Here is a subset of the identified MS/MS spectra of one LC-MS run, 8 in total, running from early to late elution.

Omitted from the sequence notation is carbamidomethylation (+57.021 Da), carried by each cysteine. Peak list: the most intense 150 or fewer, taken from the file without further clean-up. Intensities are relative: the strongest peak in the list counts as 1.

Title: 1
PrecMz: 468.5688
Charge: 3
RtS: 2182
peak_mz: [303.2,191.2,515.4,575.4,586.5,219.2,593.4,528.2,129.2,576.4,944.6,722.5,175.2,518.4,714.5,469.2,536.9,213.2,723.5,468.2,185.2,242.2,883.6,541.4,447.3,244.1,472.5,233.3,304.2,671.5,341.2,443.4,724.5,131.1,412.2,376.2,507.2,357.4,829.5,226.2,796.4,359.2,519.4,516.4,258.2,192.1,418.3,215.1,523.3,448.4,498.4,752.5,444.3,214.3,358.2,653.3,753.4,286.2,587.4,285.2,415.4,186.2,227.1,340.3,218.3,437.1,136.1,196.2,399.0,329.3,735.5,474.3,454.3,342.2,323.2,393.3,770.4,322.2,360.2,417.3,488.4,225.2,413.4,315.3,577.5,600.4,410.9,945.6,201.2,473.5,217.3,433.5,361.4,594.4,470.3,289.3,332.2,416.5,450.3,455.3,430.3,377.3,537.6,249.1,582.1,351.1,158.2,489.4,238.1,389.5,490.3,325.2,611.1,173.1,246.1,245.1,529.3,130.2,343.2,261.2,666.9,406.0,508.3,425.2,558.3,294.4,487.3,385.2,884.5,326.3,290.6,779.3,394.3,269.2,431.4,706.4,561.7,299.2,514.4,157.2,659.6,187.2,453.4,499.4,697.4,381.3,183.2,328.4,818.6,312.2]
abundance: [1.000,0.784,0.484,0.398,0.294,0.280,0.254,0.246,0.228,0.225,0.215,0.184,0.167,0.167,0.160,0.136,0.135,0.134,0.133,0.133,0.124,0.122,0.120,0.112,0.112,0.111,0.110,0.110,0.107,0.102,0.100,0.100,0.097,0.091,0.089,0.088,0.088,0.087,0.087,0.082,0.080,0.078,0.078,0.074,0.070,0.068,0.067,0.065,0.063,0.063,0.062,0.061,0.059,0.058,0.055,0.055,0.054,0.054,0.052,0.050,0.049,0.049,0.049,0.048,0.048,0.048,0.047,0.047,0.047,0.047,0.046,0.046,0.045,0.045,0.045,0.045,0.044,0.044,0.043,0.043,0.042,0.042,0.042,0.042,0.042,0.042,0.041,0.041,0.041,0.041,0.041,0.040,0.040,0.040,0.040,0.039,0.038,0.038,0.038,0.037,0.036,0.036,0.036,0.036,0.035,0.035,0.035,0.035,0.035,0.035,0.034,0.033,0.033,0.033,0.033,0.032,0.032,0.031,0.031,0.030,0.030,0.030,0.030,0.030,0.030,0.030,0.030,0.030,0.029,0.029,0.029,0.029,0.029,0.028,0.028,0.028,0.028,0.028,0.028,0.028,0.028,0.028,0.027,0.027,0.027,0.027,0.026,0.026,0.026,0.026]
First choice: AFLQDDKAPDQR
Estimated probability: 99%
Ion assignments: y1 175.2; y2 303.2; y3 418.3; y4 515.4; y5 586.5; y6 714.5; y7 829.5; y8 944.6; y9^2 536.9; y10^2 593.4; b2 219.2; b5 575.4; b7 818.6; b4-17 443.4; a2 191.2; y4+i 516.4; y5+i 587.4; y8+i 945.6

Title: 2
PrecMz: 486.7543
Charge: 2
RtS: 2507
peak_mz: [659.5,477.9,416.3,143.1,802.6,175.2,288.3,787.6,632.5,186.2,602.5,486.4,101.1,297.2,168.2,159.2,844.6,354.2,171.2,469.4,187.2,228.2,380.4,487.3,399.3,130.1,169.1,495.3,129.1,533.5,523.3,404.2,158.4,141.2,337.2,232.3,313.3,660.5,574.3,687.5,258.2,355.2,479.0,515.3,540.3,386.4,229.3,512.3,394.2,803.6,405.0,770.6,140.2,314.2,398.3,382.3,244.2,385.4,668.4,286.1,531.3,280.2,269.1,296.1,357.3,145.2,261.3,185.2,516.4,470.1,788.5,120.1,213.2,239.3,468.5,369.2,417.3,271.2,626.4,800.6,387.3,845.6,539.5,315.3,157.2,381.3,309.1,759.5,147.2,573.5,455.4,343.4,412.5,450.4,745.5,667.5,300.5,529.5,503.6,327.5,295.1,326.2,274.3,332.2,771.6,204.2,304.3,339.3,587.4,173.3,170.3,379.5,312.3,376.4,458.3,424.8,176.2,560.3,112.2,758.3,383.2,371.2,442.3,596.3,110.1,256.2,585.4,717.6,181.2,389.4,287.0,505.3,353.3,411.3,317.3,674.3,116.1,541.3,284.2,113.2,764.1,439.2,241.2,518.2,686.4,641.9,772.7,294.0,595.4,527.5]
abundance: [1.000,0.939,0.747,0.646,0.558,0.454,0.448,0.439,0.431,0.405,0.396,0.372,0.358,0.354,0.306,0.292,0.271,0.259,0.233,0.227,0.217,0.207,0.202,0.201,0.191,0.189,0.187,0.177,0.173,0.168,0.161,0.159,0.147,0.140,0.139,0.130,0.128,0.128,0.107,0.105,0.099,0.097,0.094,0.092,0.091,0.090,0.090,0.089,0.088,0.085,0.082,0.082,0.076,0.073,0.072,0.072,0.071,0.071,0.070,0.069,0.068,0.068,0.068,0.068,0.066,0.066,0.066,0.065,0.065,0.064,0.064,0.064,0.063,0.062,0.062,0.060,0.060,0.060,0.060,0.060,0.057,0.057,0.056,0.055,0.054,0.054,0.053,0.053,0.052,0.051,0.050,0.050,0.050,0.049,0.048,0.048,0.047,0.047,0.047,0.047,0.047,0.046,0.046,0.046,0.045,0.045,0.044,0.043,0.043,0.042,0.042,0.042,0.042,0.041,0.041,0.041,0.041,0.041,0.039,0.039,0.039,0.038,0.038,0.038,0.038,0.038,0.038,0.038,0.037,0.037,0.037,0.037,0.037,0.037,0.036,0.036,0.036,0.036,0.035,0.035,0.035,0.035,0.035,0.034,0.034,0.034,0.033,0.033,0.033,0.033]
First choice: QGQGWQLR
Estimated probability: 99%
Ion assignments: y1 175.2; y2 288.3; y3 416.3; y4 602.5; y5 659.5; y6 787.6; y7 844.6; b2 186.2; b4 371.2; y1-18 157.2; y3-17 399.3; y4-17 585.4; b2-18 168.2; b3-17 297.2; b4-18 353.3; b4-17 354.2; b5-17 540.3; b6-17 668.4; a1 101.1; p-18^2 477.9; imm(W) 159.2; y3+i 417.3; b5-17+i 541.3; y5+i 660.5; y6+i 788.5; y7+i 845.6

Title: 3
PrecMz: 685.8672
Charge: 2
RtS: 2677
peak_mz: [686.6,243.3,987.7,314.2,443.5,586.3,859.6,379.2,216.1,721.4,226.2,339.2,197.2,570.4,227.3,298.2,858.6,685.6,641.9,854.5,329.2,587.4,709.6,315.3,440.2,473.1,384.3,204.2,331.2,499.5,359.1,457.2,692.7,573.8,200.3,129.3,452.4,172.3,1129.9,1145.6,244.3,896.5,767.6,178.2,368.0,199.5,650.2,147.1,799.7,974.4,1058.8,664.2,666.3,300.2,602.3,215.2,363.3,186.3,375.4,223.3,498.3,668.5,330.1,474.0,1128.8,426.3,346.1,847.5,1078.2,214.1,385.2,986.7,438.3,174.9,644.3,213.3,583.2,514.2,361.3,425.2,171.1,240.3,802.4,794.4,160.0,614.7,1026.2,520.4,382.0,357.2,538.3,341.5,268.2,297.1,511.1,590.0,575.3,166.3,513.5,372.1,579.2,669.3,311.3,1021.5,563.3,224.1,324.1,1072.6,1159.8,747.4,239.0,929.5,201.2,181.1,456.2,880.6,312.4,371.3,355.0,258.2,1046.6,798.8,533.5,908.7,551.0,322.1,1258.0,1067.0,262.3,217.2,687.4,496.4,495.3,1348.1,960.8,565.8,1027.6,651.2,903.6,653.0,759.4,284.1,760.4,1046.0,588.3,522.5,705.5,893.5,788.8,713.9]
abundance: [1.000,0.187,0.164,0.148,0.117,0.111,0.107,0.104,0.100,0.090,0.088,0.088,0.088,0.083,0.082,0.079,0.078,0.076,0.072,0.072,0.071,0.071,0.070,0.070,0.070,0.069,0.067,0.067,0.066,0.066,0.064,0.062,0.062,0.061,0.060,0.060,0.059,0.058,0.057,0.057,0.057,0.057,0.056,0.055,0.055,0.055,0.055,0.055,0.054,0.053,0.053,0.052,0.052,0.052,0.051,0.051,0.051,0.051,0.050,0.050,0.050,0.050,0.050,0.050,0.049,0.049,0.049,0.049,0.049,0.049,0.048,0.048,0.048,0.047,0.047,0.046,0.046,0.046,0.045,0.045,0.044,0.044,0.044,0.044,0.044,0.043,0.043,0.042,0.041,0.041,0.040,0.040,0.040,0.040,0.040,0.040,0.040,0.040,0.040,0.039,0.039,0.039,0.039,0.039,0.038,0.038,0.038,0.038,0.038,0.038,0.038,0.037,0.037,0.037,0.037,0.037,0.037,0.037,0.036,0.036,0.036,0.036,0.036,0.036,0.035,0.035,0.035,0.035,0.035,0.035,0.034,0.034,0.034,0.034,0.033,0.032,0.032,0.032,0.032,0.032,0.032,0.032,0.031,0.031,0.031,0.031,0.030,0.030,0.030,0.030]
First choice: LEAAGAGAEQIAAAK
Estimated probability: 90%
Ion assignments: y1 147.1; y5 473.1; y9 858.6; y10 929.5; y11 986.7; y13 1128.8; b2 243.3; b3 314.2; b6 513.5; b7 570.4; y1-18 129.3; y2-18 200.3; b6-18 495.3; a2 215.2

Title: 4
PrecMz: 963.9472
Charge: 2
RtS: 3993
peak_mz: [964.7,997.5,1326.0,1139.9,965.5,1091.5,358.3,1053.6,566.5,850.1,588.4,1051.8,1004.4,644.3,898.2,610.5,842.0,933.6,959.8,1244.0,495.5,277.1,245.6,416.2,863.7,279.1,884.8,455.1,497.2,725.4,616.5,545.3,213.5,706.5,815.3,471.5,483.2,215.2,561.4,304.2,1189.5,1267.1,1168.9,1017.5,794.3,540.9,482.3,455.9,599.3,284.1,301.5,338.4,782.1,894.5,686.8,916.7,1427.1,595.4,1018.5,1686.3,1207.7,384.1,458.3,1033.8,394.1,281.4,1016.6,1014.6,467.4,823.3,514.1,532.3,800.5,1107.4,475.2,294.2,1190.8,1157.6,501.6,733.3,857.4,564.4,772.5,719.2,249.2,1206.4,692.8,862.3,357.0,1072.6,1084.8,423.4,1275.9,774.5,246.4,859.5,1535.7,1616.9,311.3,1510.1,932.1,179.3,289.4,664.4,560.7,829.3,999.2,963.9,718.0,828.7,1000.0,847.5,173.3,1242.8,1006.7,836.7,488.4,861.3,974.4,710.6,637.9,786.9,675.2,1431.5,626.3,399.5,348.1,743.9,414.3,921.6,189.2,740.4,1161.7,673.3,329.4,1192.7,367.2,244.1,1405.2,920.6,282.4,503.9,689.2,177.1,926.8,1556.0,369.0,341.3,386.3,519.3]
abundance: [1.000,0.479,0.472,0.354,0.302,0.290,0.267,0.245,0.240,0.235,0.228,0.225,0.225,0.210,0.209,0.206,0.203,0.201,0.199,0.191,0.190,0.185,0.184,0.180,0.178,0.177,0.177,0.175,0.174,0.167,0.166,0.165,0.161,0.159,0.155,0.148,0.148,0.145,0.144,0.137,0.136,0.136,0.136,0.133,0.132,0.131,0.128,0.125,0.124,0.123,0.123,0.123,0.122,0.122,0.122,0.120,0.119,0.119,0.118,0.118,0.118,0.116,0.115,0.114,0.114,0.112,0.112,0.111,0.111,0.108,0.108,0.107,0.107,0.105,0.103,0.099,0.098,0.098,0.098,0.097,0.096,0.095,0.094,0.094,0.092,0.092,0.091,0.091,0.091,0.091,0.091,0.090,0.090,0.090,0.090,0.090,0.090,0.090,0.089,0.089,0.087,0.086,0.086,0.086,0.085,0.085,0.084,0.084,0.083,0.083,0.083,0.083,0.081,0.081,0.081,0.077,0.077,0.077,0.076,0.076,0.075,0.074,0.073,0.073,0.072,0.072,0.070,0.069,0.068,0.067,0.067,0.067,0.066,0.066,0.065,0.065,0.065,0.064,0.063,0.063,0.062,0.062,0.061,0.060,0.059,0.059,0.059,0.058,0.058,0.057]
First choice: ATEAQTDAAAAALM[Oxidation]QEYR
Estimated probability: 99%
Ion assignments: y2 338.4; y3 467.4; y4 595.4; y7 926.8; y8 997.5; y10 1139.9; y12 1326.0; b2 173.3; b5 501.6; b9 859.5; b12 1072.6

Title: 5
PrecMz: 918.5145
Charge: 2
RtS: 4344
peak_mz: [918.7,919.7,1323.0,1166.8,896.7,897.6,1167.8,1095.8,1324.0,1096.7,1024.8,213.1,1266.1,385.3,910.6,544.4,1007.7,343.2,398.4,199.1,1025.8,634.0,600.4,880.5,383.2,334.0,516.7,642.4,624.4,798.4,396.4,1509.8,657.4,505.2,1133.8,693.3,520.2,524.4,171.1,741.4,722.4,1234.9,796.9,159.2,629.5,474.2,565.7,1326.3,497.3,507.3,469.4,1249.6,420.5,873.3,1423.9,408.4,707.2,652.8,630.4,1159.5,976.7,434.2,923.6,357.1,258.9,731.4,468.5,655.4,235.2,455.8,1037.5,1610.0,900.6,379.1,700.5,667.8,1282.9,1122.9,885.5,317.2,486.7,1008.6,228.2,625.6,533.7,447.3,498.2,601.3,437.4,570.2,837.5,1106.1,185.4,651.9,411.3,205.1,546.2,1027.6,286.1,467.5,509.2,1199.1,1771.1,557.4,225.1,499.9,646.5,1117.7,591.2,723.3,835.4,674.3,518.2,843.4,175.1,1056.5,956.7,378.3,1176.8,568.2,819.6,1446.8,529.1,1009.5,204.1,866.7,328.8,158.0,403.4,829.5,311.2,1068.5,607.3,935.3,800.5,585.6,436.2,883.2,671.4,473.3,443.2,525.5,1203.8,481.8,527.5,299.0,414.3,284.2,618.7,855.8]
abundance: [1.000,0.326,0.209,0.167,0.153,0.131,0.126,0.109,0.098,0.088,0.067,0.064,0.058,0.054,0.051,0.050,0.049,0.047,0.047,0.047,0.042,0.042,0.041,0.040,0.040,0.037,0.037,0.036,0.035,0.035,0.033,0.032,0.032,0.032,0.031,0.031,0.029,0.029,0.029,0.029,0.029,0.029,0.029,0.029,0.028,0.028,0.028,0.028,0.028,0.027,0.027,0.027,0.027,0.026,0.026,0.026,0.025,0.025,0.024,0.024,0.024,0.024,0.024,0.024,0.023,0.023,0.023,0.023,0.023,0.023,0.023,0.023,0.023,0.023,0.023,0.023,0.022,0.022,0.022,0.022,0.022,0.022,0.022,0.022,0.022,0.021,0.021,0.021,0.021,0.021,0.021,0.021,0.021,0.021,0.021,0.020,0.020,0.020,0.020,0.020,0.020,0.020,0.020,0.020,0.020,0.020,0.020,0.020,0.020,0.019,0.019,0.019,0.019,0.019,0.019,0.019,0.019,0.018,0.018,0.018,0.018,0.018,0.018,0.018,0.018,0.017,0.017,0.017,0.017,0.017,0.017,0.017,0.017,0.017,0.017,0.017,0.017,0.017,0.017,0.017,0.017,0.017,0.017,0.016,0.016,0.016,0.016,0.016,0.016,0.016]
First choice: LLTSVGVAAQPVVEEAPR
Estimated probability: 99%
Ion assignments: y6 700.5; y8 896.7; y9 1024.8; y10 1095.8; y11 1166.8; y12 1266.1; y13 1323.0; y16 1610.0; y9+i 1025.8; y10+i 1096.7; y11+i 1167.8; y13+i 1324.0

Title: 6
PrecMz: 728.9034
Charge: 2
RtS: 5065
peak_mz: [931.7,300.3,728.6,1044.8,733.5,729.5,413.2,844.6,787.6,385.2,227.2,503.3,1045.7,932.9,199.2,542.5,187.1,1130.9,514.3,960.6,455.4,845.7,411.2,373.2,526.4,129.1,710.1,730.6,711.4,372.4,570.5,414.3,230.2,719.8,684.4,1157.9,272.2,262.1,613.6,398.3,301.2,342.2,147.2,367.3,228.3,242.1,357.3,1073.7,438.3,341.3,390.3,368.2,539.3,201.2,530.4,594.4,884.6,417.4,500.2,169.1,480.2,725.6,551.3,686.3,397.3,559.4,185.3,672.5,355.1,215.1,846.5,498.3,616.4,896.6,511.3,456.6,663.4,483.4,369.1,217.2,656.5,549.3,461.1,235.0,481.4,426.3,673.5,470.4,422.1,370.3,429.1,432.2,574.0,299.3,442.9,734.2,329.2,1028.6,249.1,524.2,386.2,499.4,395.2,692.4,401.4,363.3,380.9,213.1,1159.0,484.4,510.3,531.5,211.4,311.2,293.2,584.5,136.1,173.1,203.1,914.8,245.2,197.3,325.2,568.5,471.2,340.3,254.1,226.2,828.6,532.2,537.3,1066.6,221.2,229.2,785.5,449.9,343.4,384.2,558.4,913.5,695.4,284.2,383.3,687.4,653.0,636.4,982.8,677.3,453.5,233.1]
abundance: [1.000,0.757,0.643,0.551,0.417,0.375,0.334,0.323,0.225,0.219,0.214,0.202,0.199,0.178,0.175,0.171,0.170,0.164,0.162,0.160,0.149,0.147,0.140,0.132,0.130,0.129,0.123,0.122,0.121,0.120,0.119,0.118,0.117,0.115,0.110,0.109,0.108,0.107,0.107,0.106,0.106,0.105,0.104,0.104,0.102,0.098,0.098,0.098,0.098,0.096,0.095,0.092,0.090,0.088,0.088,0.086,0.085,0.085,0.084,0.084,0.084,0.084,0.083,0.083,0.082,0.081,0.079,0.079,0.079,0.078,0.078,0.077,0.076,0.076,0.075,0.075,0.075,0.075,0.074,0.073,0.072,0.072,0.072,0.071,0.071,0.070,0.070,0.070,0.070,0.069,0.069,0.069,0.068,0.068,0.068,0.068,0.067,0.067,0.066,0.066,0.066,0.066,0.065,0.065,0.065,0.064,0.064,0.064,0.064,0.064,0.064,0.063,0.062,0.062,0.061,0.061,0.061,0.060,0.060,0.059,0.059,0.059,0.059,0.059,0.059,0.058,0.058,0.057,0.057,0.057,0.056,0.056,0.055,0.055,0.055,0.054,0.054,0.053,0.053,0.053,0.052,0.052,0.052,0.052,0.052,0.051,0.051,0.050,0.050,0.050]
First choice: ADLLLSGGGGLLQDK
Estimated probability: 99%
Ion assignments: y1 147.2; y2 262.1; y3 390.3; y4 503.3; y5 616.4; y8 787.6; y9 844.6; y10 931.7; y11 1044.8; y12 1157.9; b2 187.1; b3 300.3; b4 413.2; b5 526.4; b6 613.6; y1-18 129.1; y2-17 245.2; y3-18 372.4; y3-17 373.2; b2-18 169.1; b4-18 395.2; a3 272.2; b4+i 414.3; y9+i 845.7; y11+i 1045.7; y12+i 1159.0

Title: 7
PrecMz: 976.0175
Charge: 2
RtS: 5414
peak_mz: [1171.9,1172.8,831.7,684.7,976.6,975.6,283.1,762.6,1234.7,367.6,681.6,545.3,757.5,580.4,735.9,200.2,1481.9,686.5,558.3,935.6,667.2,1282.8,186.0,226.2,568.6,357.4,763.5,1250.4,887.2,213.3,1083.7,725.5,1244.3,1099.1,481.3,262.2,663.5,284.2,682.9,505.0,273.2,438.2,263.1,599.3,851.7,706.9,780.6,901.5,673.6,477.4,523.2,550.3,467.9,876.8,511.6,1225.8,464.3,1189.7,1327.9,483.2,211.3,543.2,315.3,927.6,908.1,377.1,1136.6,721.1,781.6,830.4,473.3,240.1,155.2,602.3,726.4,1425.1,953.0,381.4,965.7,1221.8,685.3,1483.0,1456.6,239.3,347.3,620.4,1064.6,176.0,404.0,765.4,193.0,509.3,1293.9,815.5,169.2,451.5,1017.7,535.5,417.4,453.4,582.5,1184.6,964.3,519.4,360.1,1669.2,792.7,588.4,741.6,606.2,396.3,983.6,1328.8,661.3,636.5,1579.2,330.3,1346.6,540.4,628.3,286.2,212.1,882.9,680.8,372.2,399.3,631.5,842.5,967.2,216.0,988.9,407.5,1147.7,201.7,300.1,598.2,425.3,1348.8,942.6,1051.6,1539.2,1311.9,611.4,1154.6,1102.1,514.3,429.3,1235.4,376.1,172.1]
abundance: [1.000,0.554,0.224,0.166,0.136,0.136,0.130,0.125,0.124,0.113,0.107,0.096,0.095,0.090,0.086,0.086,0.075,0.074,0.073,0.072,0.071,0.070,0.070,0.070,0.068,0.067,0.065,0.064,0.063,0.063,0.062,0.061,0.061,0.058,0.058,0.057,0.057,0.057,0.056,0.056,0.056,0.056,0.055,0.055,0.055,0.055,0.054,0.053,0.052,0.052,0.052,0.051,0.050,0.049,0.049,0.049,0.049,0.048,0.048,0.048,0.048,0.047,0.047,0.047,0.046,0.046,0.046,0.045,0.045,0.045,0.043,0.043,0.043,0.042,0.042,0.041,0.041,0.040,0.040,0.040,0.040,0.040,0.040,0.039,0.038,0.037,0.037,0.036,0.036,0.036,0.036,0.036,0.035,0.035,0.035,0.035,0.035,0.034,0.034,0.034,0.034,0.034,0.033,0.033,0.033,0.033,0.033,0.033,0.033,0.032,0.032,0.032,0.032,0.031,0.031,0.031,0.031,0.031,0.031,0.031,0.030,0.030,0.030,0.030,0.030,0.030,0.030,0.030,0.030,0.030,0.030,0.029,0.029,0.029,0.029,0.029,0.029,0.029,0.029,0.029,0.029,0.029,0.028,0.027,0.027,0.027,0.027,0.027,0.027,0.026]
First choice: IVADAGPGVPQDFPAVLER
Estimated probability: 99%
Ion assignments: y3 417.4; y6 684.7; y7 831.7; y10 1171.9; y12 1327.9; y13 1425.1; y14 1481.9; b2 213.3; b8 681.6; b9 780.6; b4-18 381.4; b8-18 663.5; b9-18 762.6; b9-18+i 763.5; y10+i 1172.8; y12+i 1328.8; y14+i 1483.0

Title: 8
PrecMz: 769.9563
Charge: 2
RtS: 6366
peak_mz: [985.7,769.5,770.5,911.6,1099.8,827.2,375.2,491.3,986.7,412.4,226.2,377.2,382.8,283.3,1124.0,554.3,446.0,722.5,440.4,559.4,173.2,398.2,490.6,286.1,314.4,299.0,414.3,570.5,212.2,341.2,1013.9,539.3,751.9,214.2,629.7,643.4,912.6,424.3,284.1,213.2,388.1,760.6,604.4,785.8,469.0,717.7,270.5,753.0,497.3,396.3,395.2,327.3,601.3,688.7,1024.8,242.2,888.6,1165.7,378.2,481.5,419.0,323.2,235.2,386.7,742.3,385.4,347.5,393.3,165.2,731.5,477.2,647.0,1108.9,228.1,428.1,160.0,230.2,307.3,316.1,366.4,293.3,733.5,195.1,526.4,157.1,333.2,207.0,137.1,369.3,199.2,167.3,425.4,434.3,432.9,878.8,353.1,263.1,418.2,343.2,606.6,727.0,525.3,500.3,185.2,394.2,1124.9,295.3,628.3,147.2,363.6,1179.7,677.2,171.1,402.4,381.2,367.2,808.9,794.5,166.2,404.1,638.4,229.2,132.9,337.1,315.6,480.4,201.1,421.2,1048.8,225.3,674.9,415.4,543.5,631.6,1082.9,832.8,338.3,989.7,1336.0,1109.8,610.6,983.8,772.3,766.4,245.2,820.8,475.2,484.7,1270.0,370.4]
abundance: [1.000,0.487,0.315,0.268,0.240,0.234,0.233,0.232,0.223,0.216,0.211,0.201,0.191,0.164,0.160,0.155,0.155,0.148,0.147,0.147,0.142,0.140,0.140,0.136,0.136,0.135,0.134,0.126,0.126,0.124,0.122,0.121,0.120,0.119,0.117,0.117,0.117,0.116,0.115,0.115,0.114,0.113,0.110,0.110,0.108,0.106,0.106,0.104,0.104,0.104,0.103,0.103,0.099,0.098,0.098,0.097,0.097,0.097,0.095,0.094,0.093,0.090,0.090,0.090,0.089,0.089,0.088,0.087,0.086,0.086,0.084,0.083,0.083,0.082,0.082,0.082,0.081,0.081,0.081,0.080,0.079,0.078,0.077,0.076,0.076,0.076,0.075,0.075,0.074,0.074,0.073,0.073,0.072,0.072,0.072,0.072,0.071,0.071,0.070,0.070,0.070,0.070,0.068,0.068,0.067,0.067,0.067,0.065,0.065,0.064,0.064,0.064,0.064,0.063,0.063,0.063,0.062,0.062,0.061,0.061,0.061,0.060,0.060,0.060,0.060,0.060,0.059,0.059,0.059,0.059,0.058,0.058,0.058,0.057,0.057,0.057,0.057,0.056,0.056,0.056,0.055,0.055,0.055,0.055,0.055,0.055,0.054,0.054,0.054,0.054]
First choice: GVLGLNPPVFLVSAR
Estimated probability: 99%
Ion assignments: y3 333.2; y7^2 396.3; y8 888.6; y9 985.7; y10 1099.8; y12 1270.0; b3 270.5; b4 327.3; b5 440.4; b6 554.3; b8-17 731.5; a3 242.2; a5 412.4; a6 526.4; y9+i 986.7

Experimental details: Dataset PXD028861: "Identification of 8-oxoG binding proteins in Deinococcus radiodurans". The sample originates from Deinococcus radiodurans R1 = ATCC 13939 = DSM 20539. Experimental condition: strain: R1 (ATCC 13939); material: whole-cell lysate; genotype: wild type; treatment: 8-oxoG-modified RNA bait; medium: TGY; time: harvested at OD600 0.8; extract: RNA affinity pull-down eluate. The proteins were cleaved with trypsin. Peptides were fragmented with HCD. Fragment tolerance: 0.5 m/z.